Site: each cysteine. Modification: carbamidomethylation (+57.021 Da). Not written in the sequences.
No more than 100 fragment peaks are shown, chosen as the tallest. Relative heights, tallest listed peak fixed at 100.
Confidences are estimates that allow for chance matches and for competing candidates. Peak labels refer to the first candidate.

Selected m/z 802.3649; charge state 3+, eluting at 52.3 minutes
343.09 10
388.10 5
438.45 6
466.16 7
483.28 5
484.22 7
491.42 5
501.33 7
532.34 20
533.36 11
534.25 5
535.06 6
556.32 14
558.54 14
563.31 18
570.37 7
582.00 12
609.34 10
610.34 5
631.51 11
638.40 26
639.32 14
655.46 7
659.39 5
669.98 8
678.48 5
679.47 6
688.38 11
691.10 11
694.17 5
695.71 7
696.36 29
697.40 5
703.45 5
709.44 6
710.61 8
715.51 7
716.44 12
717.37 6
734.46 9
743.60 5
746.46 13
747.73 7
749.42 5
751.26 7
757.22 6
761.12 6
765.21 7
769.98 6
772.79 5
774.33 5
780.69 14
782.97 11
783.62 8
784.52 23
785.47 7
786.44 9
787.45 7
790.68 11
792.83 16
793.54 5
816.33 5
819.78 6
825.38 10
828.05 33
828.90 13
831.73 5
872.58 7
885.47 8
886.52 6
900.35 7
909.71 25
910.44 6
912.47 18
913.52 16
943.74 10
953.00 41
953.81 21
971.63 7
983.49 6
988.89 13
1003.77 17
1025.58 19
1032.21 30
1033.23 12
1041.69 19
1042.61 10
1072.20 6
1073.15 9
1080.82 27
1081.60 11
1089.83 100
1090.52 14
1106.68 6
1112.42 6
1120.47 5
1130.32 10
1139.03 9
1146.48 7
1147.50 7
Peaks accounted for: 609.34 y5, 696.36 y6 +S, 825.38 y7 +E, 912.47 y8 +S, 1025.58 y9 +L, 582.00 y10^2 +H, 638.40 y11^2 +I, 746.46 y13^2 +TD, 828.05 y14^2 +Y, 909.71 y15^2 +Y, 953.00 y16^2 +S, 1003.77 y17^2 +T, 1032.21 y18^2 +G, 1089.83 y19^2 +D, 343.09 b3 +IND, 501.33 b5 +GT, 751.26 b7 +SY, 691.10 b12^2, 483.28 b5-H2O, 610.34 y5 isotope, 697.40 y6 isotope
Proposed sequence: INDGTSYYTDIHLSESGM[+15.9949]MVR
Confidence: 0.50
Next best: INDGTSYYTDIHLSESGMM[+15.9949]VR - 0.45
Same sequence; the site is what is uncertain.
Neutral mass: 2404.073 Da

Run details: The sample comes from Cutibacterium granulosum DSM 20700. Digested with trypsin. Spectra were recorded on Orbitrap Fusion Lumos using CID fragmentation. MS2 resolution: low (0.5 m/z tolerance).